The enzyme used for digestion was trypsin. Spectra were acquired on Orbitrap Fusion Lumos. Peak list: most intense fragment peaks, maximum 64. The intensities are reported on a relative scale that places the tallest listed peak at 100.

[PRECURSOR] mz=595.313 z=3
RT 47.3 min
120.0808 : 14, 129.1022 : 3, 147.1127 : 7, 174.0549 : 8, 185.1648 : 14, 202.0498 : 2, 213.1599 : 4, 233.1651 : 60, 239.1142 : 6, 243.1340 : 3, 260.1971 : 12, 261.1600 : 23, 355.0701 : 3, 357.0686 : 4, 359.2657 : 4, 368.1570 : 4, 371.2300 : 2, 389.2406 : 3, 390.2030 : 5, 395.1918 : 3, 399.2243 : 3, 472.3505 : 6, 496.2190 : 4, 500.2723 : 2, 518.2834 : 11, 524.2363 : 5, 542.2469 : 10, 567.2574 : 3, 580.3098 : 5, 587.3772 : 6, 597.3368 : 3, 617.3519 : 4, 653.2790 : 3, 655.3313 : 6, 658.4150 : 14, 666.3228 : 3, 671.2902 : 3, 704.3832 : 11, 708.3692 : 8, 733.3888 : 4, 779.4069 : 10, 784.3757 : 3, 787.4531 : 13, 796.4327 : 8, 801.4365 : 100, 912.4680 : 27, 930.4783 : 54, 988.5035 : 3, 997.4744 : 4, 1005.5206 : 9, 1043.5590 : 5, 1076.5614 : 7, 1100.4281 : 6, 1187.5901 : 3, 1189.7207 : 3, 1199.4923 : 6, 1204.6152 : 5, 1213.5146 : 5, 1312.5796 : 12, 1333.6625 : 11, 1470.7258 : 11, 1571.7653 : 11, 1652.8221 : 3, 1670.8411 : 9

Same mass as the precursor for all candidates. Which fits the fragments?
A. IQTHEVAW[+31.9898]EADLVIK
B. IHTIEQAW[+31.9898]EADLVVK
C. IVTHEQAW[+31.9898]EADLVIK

Chosen: C (IVTHEQAW[+31.9898]EADLVIK). Ion matches (b and y): 15 for A, 2 for B and 21 for C.

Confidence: fairly high
Ions assigned:
185.1648	a2
658.4150	y6
787.4531	y7
1312.5796	b11
260.1971	y2
1571.7653	y13
1470.7258	y12
1333.6625	y11
779.4069	b7
1670.8411	y14
1005.5206	y8
708.3692	b6
147.1127	y1
1076.5614	y9
587.3772	y5
472.3505	y4
390.2030	b7^2+
1204.6152	y10
580.3098	b5
213.1599	b2
368.1570	int(THE)
359.2657	y3
496.2190	int(THEQ)
997.4744	b8
988.5035	y8-NH3
129.1022	y1-H2O
1187.5901	y10-NH3
399.2243	int(ADLV)
1652.8221	y14-H2O